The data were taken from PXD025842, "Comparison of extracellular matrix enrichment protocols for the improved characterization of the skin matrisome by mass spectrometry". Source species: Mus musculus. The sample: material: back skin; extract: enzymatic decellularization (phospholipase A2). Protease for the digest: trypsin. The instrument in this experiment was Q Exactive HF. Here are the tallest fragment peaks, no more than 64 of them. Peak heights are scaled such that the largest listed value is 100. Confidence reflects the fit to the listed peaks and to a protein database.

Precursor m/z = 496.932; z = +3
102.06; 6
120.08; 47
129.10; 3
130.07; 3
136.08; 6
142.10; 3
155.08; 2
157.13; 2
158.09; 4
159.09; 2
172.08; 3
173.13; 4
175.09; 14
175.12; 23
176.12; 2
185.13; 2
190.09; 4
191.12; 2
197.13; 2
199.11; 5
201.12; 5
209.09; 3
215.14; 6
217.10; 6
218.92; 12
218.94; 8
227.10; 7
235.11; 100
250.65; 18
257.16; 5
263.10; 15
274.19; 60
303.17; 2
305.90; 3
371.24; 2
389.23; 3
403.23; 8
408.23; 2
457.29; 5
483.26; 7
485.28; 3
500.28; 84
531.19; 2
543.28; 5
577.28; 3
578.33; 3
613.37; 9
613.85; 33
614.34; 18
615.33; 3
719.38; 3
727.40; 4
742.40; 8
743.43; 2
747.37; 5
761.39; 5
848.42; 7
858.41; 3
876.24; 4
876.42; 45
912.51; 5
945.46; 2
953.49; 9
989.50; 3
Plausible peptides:
1) DFASRGIEIPEVR (confidence 0.99)
Calculated mass: 1487.7732 Da | Intensity explained: 76% | Bond coverage: 9 of 12 | Protein: Dihydrolipoyl dehydrogenase, mitochondrial (Dld, O08749) | Taxon: Mus musculus
Marked peaks: 102.06 is Imm-E, 120.08 is Imm-F, 158.09 is y1-NH3, 175.12 is y1, 176.12 is y1 13C, 199.11 is internal PE-CO, 209.09 is internal PE-H2O, 227.10 is internal PE, 235.11 is a2, 250.65 is y4++, 257.16 is y2-NH3, 263.10 is b2, 274.19 is y2, 403.23 is y3, 483.26 is y4-NH3, 500.28 is y4, 577.28 is b5, 578.33 is y10++, 613.37 is y5, 613.85 is y11++, 719.38 is a7, 742.40 is y6, 747.37 is b7, 848.42 is a8, 858.41 is b8-H2O, 876.42 is b8, 912.51 is y8, 989.50 is b9